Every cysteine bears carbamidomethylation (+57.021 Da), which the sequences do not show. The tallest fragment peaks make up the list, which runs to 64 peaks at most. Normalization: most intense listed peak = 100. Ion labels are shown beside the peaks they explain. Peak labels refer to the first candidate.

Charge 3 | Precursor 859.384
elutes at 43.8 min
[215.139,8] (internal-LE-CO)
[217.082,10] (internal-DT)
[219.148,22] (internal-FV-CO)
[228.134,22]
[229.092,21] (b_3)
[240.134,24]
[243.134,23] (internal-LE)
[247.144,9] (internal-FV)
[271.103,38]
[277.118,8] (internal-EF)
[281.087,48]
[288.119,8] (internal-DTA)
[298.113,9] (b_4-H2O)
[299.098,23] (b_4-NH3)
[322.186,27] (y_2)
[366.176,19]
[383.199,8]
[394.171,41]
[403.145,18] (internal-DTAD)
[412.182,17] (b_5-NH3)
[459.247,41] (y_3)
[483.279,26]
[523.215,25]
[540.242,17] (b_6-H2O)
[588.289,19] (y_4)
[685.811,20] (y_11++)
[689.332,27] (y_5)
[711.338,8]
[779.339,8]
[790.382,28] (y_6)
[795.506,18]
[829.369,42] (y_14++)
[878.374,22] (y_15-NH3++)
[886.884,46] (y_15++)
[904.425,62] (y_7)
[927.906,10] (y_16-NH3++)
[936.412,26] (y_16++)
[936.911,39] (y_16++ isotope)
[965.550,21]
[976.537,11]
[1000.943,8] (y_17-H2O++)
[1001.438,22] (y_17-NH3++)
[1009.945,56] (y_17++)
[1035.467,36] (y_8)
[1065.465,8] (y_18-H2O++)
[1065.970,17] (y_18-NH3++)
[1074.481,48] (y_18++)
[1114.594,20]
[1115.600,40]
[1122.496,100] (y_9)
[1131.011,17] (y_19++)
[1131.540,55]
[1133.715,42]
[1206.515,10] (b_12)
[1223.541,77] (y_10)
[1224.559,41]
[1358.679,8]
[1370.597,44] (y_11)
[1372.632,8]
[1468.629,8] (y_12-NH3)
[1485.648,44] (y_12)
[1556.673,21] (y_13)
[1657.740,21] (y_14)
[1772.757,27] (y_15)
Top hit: GNGSLEFVDTADFTSMNTTEHFR
Probability: 99%
Runners-up: none found
Modified residues: none; Calculated monoisotopic mass: 2575.1285 Da; Cleavages seen: 19 of 22; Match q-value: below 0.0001; Order not fixed by the main ion series: G1-G3, F22-R23

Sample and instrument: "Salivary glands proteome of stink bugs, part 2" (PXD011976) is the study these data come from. Organism: Nezara viridula. Experimental condition: material: salivary glands; sex and stage: mature female; extract: soluble protein extract, trypsin digest. Peptides were produced with trypsin as the protease. MS/MS acquired on Q Exactive Plus.